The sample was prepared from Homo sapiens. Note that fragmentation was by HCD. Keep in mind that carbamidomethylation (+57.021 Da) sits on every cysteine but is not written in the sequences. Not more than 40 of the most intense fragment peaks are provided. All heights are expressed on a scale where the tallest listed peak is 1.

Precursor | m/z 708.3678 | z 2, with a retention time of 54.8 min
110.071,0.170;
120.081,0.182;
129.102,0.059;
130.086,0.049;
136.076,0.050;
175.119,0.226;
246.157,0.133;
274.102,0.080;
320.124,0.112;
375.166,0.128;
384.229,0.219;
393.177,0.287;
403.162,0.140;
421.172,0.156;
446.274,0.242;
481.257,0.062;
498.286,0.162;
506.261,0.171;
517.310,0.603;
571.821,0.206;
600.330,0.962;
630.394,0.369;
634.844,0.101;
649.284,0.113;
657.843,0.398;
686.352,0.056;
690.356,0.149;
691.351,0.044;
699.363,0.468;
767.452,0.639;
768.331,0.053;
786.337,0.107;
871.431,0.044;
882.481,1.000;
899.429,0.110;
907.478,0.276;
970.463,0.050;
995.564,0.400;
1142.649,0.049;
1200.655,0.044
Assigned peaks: y1 +R (175.119), y2 +A (246.157), y4 +SL (446.274), y5 +A (517.310), y6 +L (630.394), y7 +H (767.452), y7++ (384.229), y8 +D (882.481), y9 +I (995.564), y9++ (498.286), y10++ +F (571.821), y11++ +G (600.330), y12++ +N[+0.9840] (657.843), b3 +TN[+0.9840]G (274.102), b4 +F (421.172), b6 +ID (649.284), b7 +H (786.337), b8 +L (899.429), b9 +A (970.463), b4-H2O (403.162), b7-H2O (768.331), a4 (393.177), a8 (871.431), parent-H2O++ (699.363), int(N[+0.9840]GF) (320.124), imm(H) (110.071), imm(F) (120.081)
Best match: TN[+0.9840]GFIDHLASLAR - almost certain
PTMs: deamidation on N2
Formula: C62H98N18O20
Calculated monoisotopic mass: 1414.7205 Da
Order not fixed by the main ion series: S10-L11